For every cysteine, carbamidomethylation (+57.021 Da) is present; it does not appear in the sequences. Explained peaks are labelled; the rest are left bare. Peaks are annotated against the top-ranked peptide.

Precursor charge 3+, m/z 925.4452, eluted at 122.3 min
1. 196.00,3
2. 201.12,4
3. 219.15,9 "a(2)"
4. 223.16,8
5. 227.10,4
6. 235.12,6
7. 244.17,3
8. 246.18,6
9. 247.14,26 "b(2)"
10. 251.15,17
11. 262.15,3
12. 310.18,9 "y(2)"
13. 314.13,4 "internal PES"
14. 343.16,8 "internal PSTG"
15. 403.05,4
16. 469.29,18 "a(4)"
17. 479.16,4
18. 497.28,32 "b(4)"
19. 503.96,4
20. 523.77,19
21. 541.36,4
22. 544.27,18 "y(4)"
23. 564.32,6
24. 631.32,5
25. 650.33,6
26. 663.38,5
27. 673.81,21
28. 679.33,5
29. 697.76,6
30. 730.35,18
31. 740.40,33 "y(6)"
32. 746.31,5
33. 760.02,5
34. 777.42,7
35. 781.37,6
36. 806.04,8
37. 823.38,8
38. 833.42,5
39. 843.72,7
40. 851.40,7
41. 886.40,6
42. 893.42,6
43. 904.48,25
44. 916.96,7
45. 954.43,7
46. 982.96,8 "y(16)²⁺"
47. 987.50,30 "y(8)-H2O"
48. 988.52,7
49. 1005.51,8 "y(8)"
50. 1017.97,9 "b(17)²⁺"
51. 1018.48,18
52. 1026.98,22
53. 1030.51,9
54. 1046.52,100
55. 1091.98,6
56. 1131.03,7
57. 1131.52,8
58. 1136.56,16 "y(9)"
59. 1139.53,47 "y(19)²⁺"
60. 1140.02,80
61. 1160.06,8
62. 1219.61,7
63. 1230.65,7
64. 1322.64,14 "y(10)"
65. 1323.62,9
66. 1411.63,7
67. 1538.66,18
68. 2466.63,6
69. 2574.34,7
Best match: VFIHPESPSTGHYWMHQPVSFYK, 90%
Mods: none; Elemental formula: C132H180N32O33S; Monoisotopic mass: 2773.3111 Da; Precursor mass error: +1.0 ppm; Intensity explained: 32%; Species: Homo sapiens; Neutral mass: 2773.314 Da; Order not shown by the fragments: V1-F2, I3-H4, P5-S7, P8-Y13, H16-Q17, P18-V19, S20-F21, Y22-K23

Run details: The sample is from Homo sapiens. Conditions of this sample: strain: LoVo. Proteins were proteolysed with trypsin. The spectra were recorded with HCD fragmentation.